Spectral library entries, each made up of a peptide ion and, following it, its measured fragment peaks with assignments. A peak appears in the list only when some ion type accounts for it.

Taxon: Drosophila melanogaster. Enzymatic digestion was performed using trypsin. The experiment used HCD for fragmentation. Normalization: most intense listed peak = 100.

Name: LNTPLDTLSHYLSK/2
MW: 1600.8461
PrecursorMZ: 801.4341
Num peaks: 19
110.0720 21 imm(H)
129.1028 41 y1-H2O+
130.0870 14 y1-NH3+
136.0764 56 imm(Y)
147.1133 33 y1+
228.1357 100 b2+
234.1459 27 y2+
312.1940 13 internal TPL
326.1727 23 internal PLD
329.1834 24 b3+
510.2968 16 y4+
637.3475 20 y11++
647.3580 18 y5+
734.3909 18 y6+
847.4709 16 y7+
948.5189 27 y8+
1063.5469 44 y9+
1176.6295 18 y10+
1273.6812 88 y11+
Chance of being right: 0.99

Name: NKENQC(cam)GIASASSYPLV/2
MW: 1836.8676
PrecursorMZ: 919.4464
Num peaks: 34
101.0721 1 imm(Q)
136.0763 14 imm(Y)
159.0772 2 internal AS
183.1501 51 internal PL-CO
211.1451 70 internal PL
226.1193 2 b2-NH3+
228.0985 2 internal SAS-H2O
231.1713 12 y2+
243.1098 1 internal NQ
243.1456 2 b2+
246.1090 2 internal SAS
261.1237 2 internal YP
310.2125 2 y3-H2O+
328.2244 100 y3+
374.2084 2 internal YPL
491.2878 10 y4+
542.7458 2 b10-H2O++
614.2900 3 b5+
774.3212 2 b6+
831.3448 4 b7+
916.4358 3 a8+
927.4047 3 b8-NH3+
944.4293 12 b8+
998.4402 2 b9-NH3+
1015.4683 9 b9+
1102.4993 2 b10+
1173.5339 4 b11+
1260.5652 4 b12+
1329.5826 6 b13-H2O+
1347.6034 3 b13+
1482.6691 3 a14+
1492.6608 6 b14-H2O+
1493.6515 7 b14-NH3+
1510.6681 17 b14+
Chance of being right: 0.99